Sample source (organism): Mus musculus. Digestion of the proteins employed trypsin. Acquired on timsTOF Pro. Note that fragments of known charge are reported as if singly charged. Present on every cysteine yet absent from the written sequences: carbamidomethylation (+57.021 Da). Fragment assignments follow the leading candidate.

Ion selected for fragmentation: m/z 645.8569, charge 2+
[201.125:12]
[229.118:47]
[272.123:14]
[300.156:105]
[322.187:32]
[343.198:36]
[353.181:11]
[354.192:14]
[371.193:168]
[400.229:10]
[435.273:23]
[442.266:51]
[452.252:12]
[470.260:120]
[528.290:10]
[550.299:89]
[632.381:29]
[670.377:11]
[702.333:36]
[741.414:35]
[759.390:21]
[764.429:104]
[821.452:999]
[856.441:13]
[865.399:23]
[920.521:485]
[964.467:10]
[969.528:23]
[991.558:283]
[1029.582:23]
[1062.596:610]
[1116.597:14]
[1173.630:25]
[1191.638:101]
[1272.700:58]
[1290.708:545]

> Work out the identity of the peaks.
322.187 = y2 +FR, 435.273 = y3 +L, 550.299 = y4 +D, 764.429 = y5 +K(hib), 821.452 = y6 +G, 920.521 = y7 +V, 991.558 = y8 +A, 1062.596 = y9 +A, 1191.638 = y10 +E, 229.118 = b2 +VE, 300.156 = b3 +A, 371.193 = b4 +A, 470.260 = b5 +V, 741.414 = b7 +GK(hib), 856.441 = b8 +D, 969.528 = b9 +L, 1116.597 = b10 +F, 1173.630 = y10-H2O, 353.181 = b4-H2O, 452.252 = b5-H2O, 201.125 = a2, 343.198 = a4, 442.266 = a5, 1290.708 = prec, 272.123 = int EAA

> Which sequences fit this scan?
VEAAVGK(hib)DLFR
Certainty: 90%

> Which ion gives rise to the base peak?
The m/z 821.452 peak is y6, meaning the last 6 residues (GKDLFR), charge 1+.

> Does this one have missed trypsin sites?
The peptide contains none.

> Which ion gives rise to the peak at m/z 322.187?
The peak at m/z 322.187 comes from y2, that is, the last 2 residues (FR), charge 1+.